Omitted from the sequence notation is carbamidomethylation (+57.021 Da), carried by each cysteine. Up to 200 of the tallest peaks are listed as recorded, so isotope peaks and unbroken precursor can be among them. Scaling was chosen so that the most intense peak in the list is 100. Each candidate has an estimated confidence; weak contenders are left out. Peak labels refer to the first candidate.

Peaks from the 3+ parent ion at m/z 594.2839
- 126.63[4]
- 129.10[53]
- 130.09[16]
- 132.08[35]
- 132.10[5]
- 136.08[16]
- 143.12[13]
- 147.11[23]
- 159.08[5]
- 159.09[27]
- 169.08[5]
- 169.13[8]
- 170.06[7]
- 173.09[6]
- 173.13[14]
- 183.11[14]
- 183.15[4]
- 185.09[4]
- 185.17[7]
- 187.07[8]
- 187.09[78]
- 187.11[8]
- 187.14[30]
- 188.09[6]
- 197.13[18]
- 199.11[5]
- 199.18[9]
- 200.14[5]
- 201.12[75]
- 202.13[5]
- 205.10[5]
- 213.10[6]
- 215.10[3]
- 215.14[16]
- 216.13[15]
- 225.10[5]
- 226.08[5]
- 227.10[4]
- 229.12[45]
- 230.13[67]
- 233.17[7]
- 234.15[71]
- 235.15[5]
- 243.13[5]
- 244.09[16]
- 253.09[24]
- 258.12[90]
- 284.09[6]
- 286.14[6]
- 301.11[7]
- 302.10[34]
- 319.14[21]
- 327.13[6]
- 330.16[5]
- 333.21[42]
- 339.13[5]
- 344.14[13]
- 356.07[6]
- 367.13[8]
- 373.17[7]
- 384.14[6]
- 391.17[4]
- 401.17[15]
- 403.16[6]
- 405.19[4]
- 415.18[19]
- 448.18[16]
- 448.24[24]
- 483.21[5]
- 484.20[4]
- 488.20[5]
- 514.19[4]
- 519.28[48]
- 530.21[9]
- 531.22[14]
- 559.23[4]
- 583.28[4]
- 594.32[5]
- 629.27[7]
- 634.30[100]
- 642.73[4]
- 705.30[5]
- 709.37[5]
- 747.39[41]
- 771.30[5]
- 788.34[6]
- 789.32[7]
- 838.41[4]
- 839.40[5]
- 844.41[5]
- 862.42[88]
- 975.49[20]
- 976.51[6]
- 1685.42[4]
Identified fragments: 147.11 is y1 +K; 234.15 is y2 +S; 333.21 is y3 +V; 448.24 is y4 +D; 519.28 is y5 +A; 634.30 is y6 +D; 747.39 is y7 +L; 862.42 is y8 +D; 975.49 is y9 +L; 258.12 is b2 +AW; 405.19 is b3 +F; 705.30 is b6 +GNE; 129.10 is y1-H2O; 130.09 is y1-NH3; 216.13 is y2-H2O; 844.41 is y8-H2O; 559.23 is b5-NH3; 788.34 is b7-H2O; 789.32 is b7-NH3; 230.13 is a2; 159.08 is internal-DA-CO; 187.07 is internal-DA; 187.11 is internal-VS; 187.14 is internal-TL-CO; 197.13 is internal-TL-H2O; 201.12 is internal-LD-CO; 205.10 is internal-FG; 215.10 is internal-DV; 215.14 is internal-TL; 226.08 is internal-NE-H2O; 229.12 is internal-LD; 244.09 is internal-NE; 286.14 is internal-ADV; 301.11 is internal-GNE; 302.10 is internal-DAD; 319.14 is internal-FGN; 330.16 is internal-TLD; 344.14 is internal-DLD; 373.17 is internal-ADVS; 401.17 is internal-DADV; 415.18 is internal-DLDA; 159.09 is immonium W; 202.13 is internal-LD-CO 13C; 235.15 is y2 13C
Hits:
* AWFGNETLDLDADVSK 98%
Monoisotopic mass: 1779.8315 Da
Matched intensity: 72%
Backbone bonds with an ion: 12 of 15
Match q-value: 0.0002
Observed mass: 1779.830 Da

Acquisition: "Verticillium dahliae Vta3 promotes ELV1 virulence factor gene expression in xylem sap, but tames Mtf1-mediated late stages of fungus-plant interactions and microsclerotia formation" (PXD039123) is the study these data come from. The sample material stems from Verticillium dahliae JR2. Sample conditions: strain: JR2; material: mycelium; medium: potato dextrose medium; time: 5 days growth; extract: GFP-Trap pull-down eluate. The digest was prepared with trypsin. The measurements were made on Q Exactive HF. Fragments with a clear isotope pattern were recalculated as singly charged ions.